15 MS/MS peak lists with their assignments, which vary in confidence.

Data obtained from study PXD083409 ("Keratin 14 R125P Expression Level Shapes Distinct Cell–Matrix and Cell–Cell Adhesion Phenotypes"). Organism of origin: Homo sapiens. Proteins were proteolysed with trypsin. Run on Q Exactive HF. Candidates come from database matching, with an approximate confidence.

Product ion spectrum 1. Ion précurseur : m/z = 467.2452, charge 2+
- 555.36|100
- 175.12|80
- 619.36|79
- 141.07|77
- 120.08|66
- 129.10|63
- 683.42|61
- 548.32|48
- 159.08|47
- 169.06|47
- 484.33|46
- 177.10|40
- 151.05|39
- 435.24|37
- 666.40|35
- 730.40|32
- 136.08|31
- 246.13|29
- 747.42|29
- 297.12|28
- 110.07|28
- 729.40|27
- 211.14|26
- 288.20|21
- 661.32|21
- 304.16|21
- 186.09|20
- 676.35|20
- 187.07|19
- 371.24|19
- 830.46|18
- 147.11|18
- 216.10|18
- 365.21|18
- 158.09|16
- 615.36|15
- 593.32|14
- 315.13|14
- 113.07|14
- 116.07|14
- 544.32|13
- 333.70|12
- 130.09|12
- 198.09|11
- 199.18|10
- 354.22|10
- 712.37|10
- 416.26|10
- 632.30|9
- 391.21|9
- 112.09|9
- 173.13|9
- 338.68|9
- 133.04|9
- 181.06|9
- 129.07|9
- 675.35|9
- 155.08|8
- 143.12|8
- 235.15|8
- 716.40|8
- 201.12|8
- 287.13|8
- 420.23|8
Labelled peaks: {"112.09": "Imm-R-NH3", "158.09": "y1-NH3", "159.08": "a2", "169.06": "b2-H2O", "175.12": "y1", "187.07": "b2", "287.13": "a3", "288.20": "y2", "297.12": "b3-H2O", "315.13": "b3", "371.24": "y3-CH4SO", "435.24": "y3", "484.33": "y4-CH4SO", "548.32": "y4", "555.36": "y5-CH4SO", "619.36": "y5", "683.42": "y6-CH4SO", "730.40": "y6-NH3", "747.42": "y6"}
Best hit: [Acetyl]-GSQAIM[Oxidation]LR [0.85]
Calculated mass: 932.4750 Da | Mass error: +1.0 ppm | Protein's organism: Homo sapiens

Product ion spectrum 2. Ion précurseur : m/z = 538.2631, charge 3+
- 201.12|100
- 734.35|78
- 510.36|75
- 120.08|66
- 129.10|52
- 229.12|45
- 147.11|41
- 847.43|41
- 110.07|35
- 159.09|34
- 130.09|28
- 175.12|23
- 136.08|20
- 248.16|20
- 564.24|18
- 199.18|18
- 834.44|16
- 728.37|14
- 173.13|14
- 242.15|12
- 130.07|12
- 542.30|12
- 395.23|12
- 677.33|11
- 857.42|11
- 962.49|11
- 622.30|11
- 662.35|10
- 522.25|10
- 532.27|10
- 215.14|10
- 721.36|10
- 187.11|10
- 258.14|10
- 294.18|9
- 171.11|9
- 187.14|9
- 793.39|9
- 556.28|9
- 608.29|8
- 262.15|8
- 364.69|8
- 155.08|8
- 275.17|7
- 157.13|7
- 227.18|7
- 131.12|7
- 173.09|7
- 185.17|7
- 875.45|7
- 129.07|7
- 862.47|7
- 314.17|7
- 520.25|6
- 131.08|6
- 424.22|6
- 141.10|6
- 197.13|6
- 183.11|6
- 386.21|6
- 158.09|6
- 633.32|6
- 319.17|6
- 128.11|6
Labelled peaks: {"120.08": "Imm-F", "129.07": "a1", "129.10": "y1-H2O", "130.09": "y1-NH3", "147.11": "y1", "159.09": "Imm-W", "248.16": "y2", "314.17": "b5 2+", "364.69": "y5 2+", "395.23": "y3", "520.25": "y8-H2O 2+", "542.30": "y4", "556.28": "b4", "728.37": "y5", "857.42": "y6"}
Best hit: [Acetyl]-NRKDAEEWFFTK [0.60]

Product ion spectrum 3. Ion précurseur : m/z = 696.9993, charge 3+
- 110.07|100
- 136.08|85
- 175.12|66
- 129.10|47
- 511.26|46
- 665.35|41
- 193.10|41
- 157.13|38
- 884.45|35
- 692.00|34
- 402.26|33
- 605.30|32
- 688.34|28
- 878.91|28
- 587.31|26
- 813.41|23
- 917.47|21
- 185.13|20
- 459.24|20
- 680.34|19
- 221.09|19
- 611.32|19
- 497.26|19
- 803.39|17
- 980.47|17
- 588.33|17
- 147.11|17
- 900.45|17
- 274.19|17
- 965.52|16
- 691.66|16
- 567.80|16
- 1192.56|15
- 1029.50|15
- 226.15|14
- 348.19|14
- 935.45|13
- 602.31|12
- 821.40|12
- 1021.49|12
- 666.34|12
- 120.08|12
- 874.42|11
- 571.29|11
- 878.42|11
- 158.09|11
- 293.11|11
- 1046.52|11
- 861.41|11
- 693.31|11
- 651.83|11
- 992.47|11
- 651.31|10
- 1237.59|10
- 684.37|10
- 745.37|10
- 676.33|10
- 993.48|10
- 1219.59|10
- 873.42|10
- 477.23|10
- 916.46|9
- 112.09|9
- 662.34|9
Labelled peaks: {"110.07": "Imm-H", "112.09": "Imm-R-NH3", "136.08": "Imm-Y", "158.09": "y1-NH3", "175.12": "y1", "193.10": "a2", "221.09": "b2", "274.19": "y2", "587.31": "y5", "803.39": "y7", "821.40": "y14 2+", "878.42": "y15 2+"}
Best hit: GYLNKDTHDQ[Deamidated]LSEPSEVR [0.50]; alternatively GYLN[Deamidated]KDTHDQLSEPSEVR [0.35]

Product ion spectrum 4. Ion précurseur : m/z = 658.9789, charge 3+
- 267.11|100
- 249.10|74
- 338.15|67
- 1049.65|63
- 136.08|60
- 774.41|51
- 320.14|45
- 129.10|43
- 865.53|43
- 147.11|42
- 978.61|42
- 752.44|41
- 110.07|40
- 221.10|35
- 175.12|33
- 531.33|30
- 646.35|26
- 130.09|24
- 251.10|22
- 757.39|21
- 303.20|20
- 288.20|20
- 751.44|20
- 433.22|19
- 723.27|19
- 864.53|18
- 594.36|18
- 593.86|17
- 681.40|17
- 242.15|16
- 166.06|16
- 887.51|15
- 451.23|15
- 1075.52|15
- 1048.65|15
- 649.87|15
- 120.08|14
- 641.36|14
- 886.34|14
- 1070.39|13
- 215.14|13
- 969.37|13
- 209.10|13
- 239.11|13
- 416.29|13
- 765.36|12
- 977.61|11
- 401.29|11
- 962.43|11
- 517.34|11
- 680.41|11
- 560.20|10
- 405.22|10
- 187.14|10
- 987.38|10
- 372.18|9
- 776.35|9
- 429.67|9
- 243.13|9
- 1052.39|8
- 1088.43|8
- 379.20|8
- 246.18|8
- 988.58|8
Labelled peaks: {"110.07": "Imm-H", "129.10": "y1-H2O", "130.09": "y1-NH3", "136.08": "Imm-Y", "147.11": "y1", "251.10": "a2", "379.20": "y6-NH3 2+", "531.33": "y4", "560.20": "b4", "646.35": "y5", "723.27": "b5", "757.39": "y6-NH3", "774.41": "y6", "886.34": "b6", "969.37": "b7-H2O", "987.38": "b7", "1088.43": "b8"}
Best hit: DYSH[Carbamidomethyl]YYTTIQDLRDK [0.65]

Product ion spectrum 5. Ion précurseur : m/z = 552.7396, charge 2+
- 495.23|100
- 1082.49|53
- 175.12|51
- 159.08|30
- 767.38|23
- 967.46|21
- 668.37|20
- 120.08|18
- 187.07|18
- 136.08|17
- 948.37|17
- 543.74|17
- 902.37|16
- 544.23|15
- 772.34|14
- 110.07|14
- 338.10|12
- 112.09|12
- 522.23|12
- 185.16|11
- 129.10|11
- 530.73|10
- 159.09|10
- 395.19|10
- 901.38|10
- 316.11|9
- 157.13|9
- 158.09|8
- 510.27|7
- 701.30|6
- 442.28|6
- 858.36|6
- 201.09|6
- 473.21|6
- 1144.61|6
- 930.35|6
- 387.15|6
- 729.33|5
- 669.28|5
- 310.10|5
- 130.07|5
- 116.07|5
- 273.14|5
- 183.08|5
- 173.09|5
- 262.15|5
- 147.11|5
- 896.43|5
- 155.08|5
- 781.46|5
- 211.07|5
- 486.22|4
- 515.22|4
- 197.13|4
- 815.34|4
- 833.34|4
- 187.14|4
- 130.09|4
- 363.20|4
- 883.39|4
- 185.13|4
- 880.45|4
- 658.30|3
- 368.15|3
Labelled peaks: {"112.09": "Imm-R-NH3", "120.08": "Imm-F", "158.09": "y1-NH3", "159.09": "Imm-W", "175.12": "y1", "262.15": "y2", "310.10": "a3", "338.10": "b3", "363.20": "y3", "510.27": "y4", "543.74": "p-H2O 2+", "544.23": "p-NH3 2+", "767.38": "y6", "896.43": "y7", "902.37": "a8", "930.35": "b8", "967.46": "y8"}
Best hit: DAEAWFTSR plus a sodium ion in place of a proton (+21.982 Da), site not determined [0.90]
Protein's organism: Homo sapiens

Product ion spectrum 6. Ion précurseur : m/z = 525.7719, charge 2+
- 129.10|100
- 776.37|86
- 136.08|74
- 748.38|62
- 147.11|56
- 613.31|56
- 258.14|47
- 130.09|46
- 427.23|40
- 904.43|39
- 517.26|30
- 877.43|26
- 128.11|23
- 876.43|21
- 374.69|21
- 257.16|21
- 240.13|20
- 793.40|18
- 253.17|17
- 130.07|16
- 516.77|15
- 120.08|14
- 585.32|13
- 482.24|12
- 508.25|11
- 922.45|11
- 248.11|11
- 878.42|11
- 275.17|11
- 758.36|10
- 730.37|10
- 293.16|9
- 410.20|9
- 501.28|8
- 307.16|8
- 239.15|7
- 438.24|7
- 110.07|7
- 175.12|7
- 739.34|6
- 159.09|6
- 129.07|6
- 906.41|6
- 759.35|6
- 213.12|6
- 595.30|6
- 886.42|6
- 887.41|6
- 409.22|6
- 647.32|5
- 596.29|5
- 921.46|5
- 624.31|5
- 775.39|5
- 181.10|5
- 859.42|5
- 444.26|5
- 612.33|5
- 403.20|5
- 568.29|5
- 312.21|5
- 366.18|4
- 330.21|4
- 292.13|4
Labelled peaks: {"128.11": "a1", "129.10": "y1-H2O", "130.09": "y1-NH3", "136.08": "Imm-Y", "147.11": "y1", "159.09": "Imm-W", "257.16": "y2-H2O", "258.14": "y2-NH3", "275.17": "y2", "292.13": "internal-YQ", "307.16": "b4 2+", "312.21": "b2", "409.22": "b3-H2O", "410.20": "b3-NH3", "427.23": "b3", "438.24": "y3", "516.77": "p-H2O 2+", "517.26": "p-NH3 2+", "585.32": "a4", "595.30": "b4-H2O", "596.29": "b4-NH3", "613.31": "b4", "624.31": "y4", "739.34": "y5", "748.38": "a5", "758.36": "b5-H2O", "776.37": "b5", "876.43": "a6", "877.43": "y6-H2O", "878.42": "y6-NH3", "886.42": "b6-H2O", "887.41": "b6-NH3", "904.43": "b6"}
Best hit: [Acetyl]-IRDWYQK [0.90]
Calculated mass: 1049.5294 Da | Mass error: -0.2 ppm | Protein's organism: Homo sapiens

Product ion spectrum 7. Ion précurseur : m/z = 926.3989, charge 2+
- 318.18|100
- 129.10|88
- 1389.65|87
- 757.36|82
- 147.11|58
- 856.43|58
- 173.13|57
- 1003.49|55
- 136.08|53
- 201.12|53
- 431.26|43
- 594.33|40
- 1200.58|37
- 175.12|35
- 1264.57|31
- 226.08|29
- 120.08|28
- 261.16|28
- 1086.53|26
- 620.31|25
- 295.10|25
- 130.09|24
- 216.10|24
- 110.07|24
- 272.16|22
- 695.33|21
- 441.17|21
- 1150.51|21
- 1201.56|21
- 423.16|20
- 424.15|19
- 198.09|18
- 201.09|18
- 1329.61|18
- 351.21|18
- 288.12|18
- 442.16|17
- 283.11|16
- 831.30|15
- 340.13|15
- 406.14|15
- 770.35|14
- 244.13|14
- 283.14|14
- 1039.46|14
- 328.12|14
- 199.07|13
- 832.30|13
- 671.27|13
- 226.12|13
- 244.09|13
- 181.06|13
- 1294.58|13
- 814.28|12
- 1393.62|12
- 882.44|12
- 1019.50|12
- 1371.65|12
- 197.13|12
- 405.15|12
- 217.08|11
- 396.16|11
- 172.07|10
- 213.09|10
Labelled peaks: {"120.08": "Imm-F", "129.10": "y1-H2O", "130.09": "y1-NH3", "136.08": "Imm-Y", "147.11": "y1", "172.07": "internal-NG", "216.10": "a2", "226.08": "b2-H2O", "244.09": "b2", "244.13": "y2-NH3", "261.16": "y2", "283.11": "b3-H2O", "288.12": "internal-GTE", "318.18": "y3", "340.13": "b4-H2O", "431.26": "y4", "441.17": "b5-H2O", "442.16": "b5-NH3", "594.33": "y5", "757.36": "y6", "831.30": "b8-H2O", "856.43": "y7", "1003.49": "y8", "1086.53": "y9-CH4SO", "1200.58": "y10-CH4SO", "1264.57": "y10", "1329.61": "y11-CH4SO", "1393.62": "y11"}
Best hit: ENGGTENM[Oxidation]FVM[Dioxidation]YLGNK [0.90]
Calculated mass: 1850.7815 Da | Mass error: +0.9 ppm | Protein's organism: Homo sapiens

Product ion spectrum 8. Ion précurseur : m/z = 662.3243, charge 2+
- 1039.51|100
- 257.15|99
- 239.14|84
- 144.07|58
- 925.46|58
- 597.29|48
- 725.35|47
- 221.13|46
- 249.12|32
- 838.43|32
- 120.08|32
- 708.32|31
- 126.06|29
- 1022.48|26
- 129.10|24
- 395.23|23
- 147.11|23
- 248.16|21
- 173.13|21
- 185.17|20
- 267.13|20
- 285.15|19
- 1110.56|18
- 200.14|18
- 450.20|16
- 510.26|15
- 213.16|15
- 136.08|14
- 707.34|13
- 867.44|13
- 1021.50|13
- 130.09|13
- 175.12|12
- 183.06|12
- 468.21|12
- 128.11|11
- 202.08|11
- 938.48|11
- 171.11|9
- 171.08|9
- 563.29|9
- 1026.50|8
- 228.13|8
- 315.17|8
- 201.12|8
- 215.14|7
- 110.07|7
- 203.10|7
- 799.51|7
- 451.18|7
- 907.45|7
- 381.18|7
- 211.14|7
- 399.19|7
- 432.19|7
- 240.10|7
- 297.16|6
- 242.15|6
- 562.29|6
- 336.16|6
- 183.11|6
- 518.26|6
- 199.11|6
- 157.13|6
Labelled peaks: {"120.08": "Imm-F", "129.10": "y1-H2O", "130.09": "y1-NH3", "144.07": "a1", "147.11": "y1", "173.13": "internal-SL-CO", "183.11": "internal-SL-H2O", "200.14": "internal-IN-CO", "201.12": "internal-SL", "202.08": "internal-NS", "221.13": "internal-FT-CO", "228.13": "internal-IN", "242.15": "internal-LQ", "248.16": "y2", "249.12": "internal-FT", "257.15": "a2", "267.13": "b2-H2O", "285.15": "b2", "297.16": "internal-INS-H2O", "315.17": "internal-INS", "381.18": "b3-H2O", "395.23": "y3", "399.19": "b3", "451.18": "internal-SDFT", "468.21": "b4-H2O", "510.26": "y4", "597.29": "y5", "707.34": "y6-H2O", "708.32": "y6-NH3", "725.35": "y6", "838.43": "y7", "907.45": "y8-H2O", "925.46": "y8", "1021.50": "y9-H2O", "1022.48": "y9-NH3", "1039.51": "y9"}
Best hit: [Acetyl]-EINSLQSDFTK [0.60]

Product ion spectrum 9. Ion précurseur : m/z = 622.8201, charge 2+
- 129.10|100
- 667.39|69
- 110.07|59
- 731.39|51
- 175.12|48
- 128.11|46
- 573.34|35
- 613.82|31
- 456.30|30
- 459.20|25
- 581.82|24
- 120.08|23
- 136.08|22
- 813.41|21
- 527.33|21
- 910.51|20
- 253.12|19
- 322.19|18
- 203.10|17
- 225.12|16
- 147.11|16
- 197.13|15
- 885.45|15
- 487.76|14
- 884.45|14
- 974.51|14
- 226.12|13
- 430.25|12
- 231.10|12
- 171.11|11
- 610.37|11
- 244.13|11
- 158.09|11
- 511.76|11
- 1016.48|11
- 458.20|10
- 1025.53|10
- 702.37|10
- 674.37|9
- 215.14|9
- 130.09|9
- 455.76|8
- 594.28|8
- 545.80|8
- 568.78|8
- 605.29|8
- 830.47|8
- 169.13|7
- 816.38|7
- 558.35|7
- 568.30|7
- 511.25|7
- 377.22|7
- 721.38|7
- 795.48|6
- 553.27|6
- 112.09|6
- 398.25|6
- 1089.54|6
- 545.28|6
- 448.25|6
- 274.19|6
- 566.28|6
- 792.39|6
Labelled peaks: {"112.09": "Imm-R-NH3", "128.11": "a1", "158.09": "y1-NH3", "175.12": "y1", "253.12": "b2-H2O", "398.25": "y8-CH4SO 2+", "430.25": "y8 2+", "455.76": "y9-CH4SO 2+", "456.30": "y4", "487.76": "y9 2+", "527.33": "y5", "545.28": "y10 2+", "553.27": "b5-H2O", "610.37": "y6-CH4SO", "613.82": "p-H2O 2+", "667.39": "y7-CH4SO", "674.37": "y6", "731.39": "y7", "795.48": "y8-CH4SO", "910.51": "y9-CH4SO", "974.51": "y9", "1089.54": "y10"}
Best hit: [Acetyl]-IDDKGM[Oxidation]APALR [0.90]
Calculated mass: 1243.6231 Da | Mass error: +2.1 ppm | Protein's organism: Homo sapiens

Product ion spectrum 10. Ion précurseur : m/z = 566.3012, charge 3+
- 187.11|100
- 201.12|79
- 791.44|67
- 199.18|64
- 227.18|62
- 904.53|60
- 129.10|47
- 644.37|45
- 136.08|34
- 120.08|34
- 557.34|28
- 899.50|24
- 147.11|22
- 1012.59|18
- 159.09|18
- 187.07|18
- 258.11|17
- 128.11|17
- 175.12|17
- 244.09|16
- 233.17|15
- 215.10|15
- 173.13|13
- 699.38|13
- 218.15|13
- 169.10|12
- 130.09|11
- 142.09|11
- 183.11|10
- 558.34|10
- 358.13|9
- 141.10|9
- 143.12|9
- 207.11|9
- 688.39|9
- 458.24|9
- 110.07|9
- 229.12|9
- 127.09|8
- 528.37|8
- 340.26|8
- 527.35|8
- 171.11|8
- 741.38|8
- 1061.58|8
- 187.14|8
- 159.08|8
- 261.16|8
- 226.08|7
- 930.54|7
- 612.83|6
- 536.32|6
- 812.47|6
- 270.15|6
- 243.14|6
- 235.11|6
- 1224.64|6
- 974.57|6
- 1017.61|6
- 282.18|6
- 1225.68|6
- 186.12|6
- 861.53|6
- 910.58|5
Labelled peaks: {"120.08": "Imm-F", "129.10": "y1-H2O", "130.09": "y1-NH3", "136.08": "Imm-Y", "147.11": "y1", "201.12": "a2", "229.12": "b2", "358.13": "internal-NEN", "536.32": "y4", "699.38": "y5", "791.44": "y13 2+", "812.47": "y6", "899.50": "y7", "1012.59": "y8", "1225.68": "y10"}
Best hit: DLNENVLSLYNFKK [0.99]
Calculated mass: 1695.8832 Da | Mass error: -0.8 ppm | Protein's organism: Homo sapiens

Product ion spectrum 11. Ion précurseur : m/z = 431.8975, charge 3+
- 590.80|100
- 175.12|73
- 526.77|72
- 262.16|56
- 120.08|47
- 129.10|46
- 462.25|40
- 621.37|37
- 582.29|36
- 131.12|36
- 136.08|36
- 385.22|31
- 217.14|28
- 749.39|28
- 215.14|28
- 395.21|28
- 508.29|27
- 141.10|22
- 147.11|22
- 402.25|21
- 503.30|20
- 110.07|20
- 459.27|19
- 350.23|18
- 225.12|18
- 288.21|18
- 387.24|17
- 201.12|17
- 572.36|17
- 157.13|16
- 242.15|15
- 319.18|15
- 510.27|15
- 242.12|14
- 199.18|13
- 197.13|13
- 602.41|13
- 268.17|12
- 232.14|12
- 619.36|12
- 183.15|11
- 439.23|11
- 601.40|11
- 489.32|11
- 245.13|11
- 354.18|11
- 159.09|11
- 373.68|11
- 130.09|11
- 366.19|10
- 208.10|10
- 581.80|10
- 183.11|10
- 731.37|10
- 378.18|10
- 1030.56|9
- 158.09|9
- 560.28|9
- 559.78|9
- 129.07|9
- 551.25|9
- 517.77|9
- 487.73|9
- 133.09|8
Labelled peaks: {"158.09": "y1-NH3", "175.12": "y1", "225.12": "b2-NH3", "242.15": "b2", "288.21": "y2", "385.22": "y3-NH3", "402.25": "y3", "503.30": "y4", "517.77": "y9-H2O 2+", "526.77": "y9 2+", "581.80": "y10-H2O 2+", "582.29": "y10-NH3 2+", "590.80": "y10 2+"}
Best hit: IQEVGEITNLR and a sodium ion in place of a proton (+21.982 Da), position not fixed by the fragments [0.90]
Protein's organism: Homo sapiens

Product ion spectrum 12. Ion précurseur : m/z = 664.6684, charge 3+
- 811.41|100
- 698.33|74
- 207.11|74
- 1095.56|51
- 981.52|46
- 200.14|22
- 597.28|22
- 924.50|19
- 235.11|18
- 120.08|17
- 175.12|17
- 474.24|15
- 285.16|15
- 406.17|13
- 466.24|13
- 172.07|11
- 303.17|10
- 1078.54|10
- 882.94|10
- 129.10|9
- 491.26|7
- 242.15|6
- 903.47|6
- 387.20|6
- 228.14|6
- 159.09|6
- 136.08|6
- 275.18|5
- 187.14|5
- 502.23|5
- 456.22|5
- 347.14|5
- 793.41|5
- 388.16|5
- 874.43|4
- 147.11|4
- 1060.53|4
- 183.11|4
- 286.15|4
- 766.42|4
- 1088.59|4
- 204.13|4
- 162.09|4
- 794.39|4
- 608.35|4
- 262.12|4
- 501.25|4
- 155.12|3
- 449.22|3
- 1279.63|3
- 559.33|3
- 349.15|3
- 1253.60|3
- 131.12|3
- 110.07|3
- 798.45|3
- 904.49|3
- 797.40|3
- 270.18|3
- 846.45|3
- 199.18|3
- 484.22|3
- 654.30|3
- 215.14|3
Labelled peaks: {"129.10": "y1-H2O", "147.11": "y1", "159.09": "Imm-W", "200.14": "a2", "204.13": "y2", "228.14": "b2", "285.16": "b3", "559.33": "y5", "797.40": "y13 2+", "874.43": "y15-NH3 2+", "882.94": "y15 2+", "1279.63": "y11"}
Best hit: NLGNWKEEAQQLLQNGK with a sodium ion in place of a proton (+21.982 Da) (unlocalised) [0.40]

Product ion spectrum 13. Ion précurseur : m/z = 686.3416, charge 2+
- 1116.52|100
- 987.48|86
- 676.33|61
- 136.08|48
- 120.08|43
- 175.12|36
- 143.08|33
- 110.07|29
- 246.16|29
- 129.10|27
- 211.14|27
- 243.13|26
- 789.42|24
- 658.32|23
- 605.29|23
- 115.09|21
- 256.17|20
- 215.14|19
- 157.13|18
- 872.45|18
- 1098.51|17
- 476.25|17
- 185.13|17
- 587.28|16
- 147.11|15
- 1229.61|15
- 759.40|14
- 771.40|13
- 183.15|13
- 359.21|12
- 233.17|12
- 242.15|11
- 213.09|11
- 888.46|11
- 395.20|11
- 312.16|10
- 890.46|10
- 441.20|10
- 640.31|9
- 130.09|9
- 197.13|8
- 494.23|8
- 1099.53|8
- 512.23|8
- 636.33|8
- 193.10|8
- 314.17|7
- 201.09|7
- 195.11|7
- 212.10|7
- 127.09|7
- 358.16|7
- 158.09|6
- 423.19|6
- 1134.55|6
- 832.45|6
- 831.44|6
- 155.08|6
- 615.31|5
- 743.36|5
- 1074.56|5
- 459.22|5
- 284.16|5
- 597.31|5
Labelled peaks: {"115.09": "a2", "143.08": "b2", "157.13": "internal-AL-CO", "158.09": "y1-NH3", "175.12": "y1", "185.13": "internal-AL", "197.13": "internal-T[Dehydrated]L", "201.09": "internal-AE", "215.14": "internal-LE-CO", "243.13": "internal-LE", "246.16": "y2", "256.17": "b3", "312.16": "internal-DT[Dehydrated]L", "314.17": "internal-ALE", "358.16": "internal-LED", "441.20": "internal-LEDT[Dehydrated]", "459.22": "y4-NH3", "476.25": "y4", "587.28": "y5-H2O", "605.29": "y5", "615.31": "y11 2+", "658.32": "y6-H2O", "676.33": "y6", "771.40": "y7-H2O", "789.42": "y7", "872.45": "y8", "987.48": "y9", "1098.51": "y10-H2O", "1116.52": "y10", "1229.61": "y11"}
Best hit: AALEDT[Dehydrated]LAETEAR [0.55]; alternatively AALED[Dehydrated]TLAETEAR [0.25]; alternatively AALEDTLAE[Dehydrated]TEAR [0.05]
Protein's organism: Homo sapiens

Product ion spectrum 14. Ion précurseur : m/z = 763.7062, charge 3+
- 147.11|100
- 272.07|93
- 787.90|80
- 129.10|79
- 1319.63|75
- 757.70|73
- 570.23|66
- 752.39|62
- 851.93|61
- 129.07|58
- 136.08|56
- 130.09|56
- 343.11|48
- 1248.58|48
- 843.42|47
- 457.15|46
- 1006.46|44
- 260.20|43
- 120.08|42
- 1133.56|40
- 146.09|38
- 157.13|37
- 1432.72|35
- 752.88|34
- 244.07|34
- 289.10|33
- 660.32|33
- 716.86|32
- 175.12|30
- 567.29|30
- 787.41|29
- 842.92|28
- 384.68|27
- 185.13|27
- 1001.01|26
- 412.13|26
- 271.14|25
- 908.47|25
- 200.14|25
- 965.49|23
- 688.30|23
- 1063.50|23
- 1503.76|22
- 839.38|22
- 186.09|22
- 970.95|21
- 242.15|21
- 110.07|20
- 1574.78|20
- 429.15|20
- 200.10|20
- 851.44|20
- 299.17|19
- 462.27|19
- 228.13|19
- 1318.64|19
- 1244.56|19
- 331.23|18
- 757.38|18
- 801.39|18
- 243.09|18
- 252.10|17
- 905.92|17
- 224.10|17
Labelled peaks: {"129.10": "y1-H2O", "130.09": "y1-NH3", "147.11": "y1", "157.13": "internal-AI-CO", "185.13": "internal-AI", "186.09": "internal-AN", "200.10": "internal-QA", "200.14": "internal-NL-CO", "228.13": "internal-NL", "242.15": "internal-LQ", "260.20": "y2", "271.14": "internal-QAA", "272.07": "b2-NH3", "289.10": "b2", "299.17": "internal-ANL", "331.23": "y3", "343.11": "b3-NH3", "457.15": "b4-NH3", "462.27": "y4", "567.29": "y10 2+", "570.23": "b5-NH3", "660.32": "y12 2+", "716.86": "y13 2+", "757.70": "p-H2O 3+", "787.41": "y7-NH3", "787.90": "y15 2+", "839.38": "b8-H2O", "842.92": "y16-H2O 2+", "843.42": "y16-NH3 2+", "851.93": "y16 2+", "905.92": "b17-NH3 2+", "908.47": "y17 2+", "965.49": "y18 2+", "970.95": "b18-H2O 2+", "1001.01": "y19 2+", "1006.46": "b19-H2O 2+", "1063.50": "b20-NH3 2+", "1133.56": "y10", "1248.58": "y11", "1319.63": "y12", "1432.72": "y13", "1503.76": "y14", "1574.78": "y15"}
Best hit: QC[Carbamidomethyl]ANLQAAIADAEQ[Deamidated]RGEMALK [0.90]
Calculated mass: 2288.0889 Da | Mass error: +3.4 ppm

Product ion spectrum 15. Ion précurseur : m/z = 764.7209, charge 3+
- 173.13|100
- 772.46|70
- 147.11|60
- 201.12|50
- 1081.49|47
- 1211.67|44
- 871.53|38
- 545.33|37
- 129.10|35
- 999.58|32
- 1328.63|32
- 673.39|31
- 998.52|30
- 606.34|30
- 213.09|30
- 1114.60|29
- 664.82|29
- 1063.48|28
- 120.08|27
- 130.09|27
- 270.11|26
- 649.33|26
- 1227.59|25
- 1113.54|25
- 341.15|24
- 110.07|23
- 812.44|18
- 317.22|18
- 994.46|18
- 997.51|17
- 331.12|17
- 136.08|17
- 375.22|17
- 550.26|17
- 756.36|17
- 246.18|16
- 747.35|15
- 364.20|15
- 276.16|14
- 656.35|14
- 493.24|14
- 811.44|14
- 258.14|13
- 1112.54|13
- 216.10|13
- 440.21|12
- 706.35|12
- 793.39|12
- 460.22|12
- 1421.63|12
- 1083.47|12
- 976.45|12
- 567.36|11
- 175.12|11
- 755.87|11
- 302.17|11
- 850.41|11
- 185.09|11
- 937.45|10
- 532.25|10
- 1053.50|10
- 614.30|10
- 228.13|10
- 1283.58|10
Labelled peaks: {"110.07": "Imm-H", "129.10": "y1-H2O", "130.09": "y1-NH3", "147.11": "y1", "185.09": "internal-SP", "213.09": "internal-PD", "228.13": "internal-VQ", "258.14": "y2-H2O", "270.11": "internal-PDG", "276.16": "y2", "341.15": "internal-PDGA", "364.20": "b3", "375.22": "y3", "440.21": "internal-PDGAV", "460.22": "b10-H2O 2+", "493.24": "b4", "532.25": "b5-H2O", "545.33": "y5", "550.26": "b5", "606.34": "y12 2+", "649.33": "b6", "673.39": "y6", "706.35": "b7", "772.46": "y7", "793.39": "b8", "850.41": "b9", "871.53": "y8", "937.45": "b10", "976.45": "b11-H2O", "994.46": "b11", "999.58": "y10", "1053.50": "a12", "1063.48": "b12-H2O", "1081.49": "b12", "1114.60": "y11", "1211.67": "y12", "1421.63": "b16"}
Best hit: [Acetyl]-ALHEGVGSGSGSPDGAVVQGLVEK [0.75]